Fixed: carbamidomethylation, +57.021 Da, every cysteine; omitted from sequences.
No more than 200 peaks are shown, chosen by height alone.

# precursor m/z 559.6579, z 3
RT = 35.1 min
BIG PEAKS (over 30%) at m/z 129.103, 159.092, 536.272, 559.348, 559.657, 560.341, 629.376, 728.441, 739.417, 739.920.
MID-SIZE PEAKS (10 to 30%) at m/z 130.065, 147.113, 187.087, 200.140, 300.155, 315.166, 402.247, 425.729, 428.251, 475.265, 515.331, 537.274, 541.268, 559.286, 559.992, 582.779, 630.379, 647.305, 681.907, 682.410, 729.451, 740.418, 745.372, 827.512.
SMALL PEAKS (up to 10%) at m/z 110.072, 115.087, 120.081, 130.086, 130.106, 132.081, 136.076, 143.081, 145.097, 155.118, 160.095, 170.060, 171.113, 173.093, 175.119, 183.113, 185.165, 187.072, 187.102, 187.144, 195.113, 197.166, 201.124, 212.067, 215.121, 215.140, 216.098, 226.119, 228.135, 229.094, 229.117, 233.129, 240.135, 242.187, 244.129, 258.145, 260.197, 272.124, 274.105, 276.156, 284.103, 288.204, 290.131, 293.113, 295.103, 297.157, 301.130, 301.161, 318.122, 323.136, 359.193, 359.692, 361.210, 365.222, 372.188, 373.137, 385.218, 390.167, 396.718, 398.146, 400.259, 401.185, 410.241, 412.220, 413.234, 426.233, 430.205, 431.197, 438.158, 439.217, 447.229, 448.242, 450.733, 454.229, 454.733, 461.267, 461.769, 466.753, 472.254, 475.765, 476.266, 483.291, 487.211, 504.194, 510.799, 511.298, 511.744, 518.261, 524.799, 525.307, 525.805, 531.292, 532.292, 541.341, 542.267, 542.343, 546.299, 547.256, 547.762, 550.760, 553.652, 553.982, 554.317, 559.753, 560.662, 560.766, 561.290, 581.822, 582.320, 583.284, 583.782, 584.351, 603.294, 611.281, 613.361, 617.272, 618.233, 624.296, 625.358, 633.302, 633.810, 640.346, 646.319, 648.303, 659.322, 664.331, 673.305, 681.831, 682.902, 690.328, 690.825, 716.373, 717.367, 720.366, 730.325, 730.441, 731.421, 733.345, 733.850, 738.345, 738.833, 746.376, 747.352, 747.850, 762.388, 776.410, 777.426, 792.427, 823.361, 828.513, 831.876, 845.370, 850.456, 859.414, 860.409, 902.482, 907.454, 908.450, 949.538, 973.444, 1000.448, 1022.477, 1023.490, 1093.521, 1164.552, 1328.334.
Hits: {"AKDIRHEVVNINLR": "very strong, 99%"}
Mods: none; Elemental formula: C72H125N25O21; Calculated monoisotopic mass: 1675.9482 Da; Precursor mass error: +2.2 ppm; Protein match: Glutathione S-transferase omega-2 (GSTO2, Q9H4Y5); Location: 44-57; Protein's organism: Homo sapiens
Ions assigned: 110.072 = imm(H), 175.119 = y1, 183.113 = b2-NH3, 200.140 = b2, 288.204 = y2, 297.157 = b3-H2O, 315.166 = b3, 361.210 = b6^2, 385.218 = y3-NH3, 400.259 = a4, 402.247 = y3, 410.241 = b4-H2O, 425.729 = b7^2, 426.233 = b7^2 iso1, 428.251 = b4, 466.753 = b8-NH3^2, 475.265 = b8^2, 475.765 = b8^2 iso1, 476.266 = b8^2 iso2, 515.331 = y4, 524.799 = b9^2, 553.652 = parent-H2O^3, 553.982 = parent-NH3^3, 554.317 = parent-NH3^3 iso1, 559.657 = parent^3, 559.992 = parent^3 iso1, 581.822 = b10^2, 582.320 = b10^2 iso1, 584.351 = b5, 625.358 = y10^2, 629.376 = y5, 630.379 = y5 iso1, 681.907 = y11^2, 682.410 = y11^2 iso1, 728.441 = y6, 729.451 = y6 iso1, 739.417 = y12^2, 739.920 = y12^2 iso1, 740.418 = y12^2 iso2, 827.512 = y7, 828.513 = y7 iso1, 850.456 = b7

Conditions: The biological material was derived from Homo sapiens. Protein cleavage by trypsin. Tandem mass spectra were obtained by HCD.